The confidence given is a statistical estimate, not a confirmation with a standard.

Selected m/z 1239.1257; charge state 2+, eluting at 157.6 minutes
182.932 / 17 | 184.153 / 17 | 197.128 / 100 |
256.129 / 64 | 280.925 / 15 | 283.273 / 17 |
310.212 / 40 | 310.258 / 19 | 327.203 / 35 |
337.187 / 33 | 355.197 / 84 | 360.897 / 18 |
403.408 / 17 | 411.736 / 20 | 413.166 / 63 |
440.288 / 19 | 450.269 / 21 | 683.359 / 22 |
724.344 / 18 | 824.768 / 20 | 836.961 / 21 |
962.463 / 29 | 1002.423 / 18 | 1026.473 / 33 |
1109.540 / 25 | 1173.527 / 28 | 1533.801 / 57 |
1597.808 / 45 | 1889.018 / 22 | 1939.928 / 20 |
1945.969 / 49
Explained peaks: b3 (256.129) | PVI internal (310.212) | a4 (327.203) | b4-H2O (337.187) | b4 (355.197) | PAED internal (413.166) | b5-H2O (450.269) | y9-CH4SO (962.463) | y9 (1026.473) | y10-CH4SO (1109.540) | y10 (1173.527) | y14-CH4SO (1533.801) | y14 (1597.808) | y18-CH4SO (1945.969)
ID: SAPVIPAEDPTLLFTNAGM[+15.9949]NQFK - tentative, 60%
Measured neutral mass: 2476.237 Da

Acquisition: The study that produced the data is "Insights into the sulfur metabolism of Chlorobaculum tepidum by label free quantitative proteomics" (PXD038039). The sample was taken from Chlorobaculum tepidum TLS. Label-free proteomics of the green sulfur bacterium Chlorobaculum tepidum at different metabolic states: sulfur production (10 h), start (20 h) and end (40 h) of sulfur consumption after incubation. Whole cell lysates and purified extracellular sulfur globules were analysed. Sample details: material: whole cell lysate; time: 20 hours post incubation. enzyme=trypsin. The data were collected using HCD fragmentation.